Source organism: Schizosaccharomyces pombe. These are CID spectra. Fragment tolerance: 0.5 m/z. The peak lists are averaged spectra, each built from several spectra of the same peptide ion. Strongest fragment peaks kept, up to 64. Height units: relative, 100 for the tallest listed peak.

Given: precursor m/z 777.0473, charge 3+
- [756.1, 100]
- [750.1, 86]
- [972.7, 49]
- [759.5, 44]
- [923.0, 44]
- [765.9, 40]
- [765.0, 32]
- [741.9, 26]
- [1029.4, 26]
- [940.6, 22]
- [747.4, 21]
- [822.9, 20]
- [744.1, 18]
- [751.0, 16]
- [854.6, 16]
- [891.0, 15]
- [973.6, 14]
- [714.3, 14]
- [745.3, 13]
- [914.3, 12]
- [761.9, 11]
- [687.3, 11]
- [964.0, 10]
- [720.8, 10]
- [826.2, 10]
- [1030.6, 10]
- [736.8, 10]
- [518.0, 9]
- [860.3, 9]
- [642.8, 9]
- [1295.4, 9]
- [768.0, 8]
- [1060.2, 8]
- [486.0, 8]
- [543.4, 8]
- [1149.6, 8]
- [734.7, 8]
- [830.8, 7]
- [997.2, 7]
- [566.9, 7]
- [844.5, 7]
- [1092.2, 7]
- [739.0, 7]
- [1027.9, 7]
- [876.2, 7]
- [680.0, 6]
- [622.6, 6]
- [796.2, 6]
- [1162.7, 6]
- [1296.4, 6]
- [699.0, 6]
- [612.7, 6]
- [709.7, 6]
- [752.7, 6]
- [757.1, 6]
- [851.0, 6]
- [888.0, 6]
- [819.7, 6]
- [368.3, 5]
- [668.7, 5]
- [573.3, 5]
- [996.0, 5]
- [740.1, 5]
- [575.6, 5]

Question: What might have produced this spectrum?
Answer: NGTIVHGTITSVDM(ox)QM(ox)NTHLK, probability 0.99

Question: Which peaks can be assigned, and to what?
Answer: 368.3: b4-H2O; 518.0: y8++; 759.5: y6; 826.2: y14++; 854.6: y15++; 923.0: y16++; 972.7: y17++; 1029.4: y18++; 1092.2: b20++; 1149.6: y9; 1162.7: b12-H2O

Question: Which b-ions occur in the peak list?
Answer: b20.

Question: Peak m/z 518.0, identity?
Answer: The peak at m/z 518.0 belongs to y8++, i.e. the last 8 residues (MQMNTHLK), charge 2+.

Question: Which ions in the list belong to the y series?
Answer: y6, y8, y9, y14, y15, y16, y17 and y18.

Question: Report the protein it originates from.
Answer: Small nuclear ribonucleoprotein Sm D1 (smd1, O42661), residues 21 to 41.